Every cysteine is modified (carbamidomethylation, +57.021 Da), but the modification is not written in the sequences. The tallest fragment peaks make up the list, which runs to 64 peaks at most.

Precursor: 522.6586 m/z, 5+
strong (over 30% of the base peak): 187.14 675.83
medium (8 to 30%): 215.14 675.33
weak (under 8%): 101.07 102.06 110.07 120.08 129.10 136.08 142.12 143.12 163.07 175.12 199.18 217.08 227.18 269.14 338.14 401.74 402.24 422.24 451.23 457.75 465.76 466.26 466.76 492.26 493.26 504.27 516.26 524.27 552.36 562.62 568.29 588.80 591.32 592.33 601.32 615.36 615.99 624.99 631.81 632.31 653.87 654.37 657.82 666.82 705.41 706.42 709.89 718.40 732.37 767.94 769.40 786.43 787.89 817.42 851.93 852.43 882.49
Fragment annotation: 851.93 y15++, 568.29 y15+++, 601.32 y16+++, 624.99 y17+++, 631.81 b12++, 129.10 y1-H2O, 852.43 y8-H2O, 101.07 imm(Q), 110.07 imm(H), 136.08 imm(Y)
Rank 1: SKDYAGDAVQNIKDYANDAAHKSK [60%]

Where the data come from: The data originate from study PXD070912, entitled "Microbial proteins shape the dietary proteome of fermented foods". Experimental condition: material: tempeh; extract: SDS lysate, S-Trap tryptic peptides. Proteolytic enzyme: trypsin. Instrument = Orbitrap Exploris 480; fragmentation = HCD.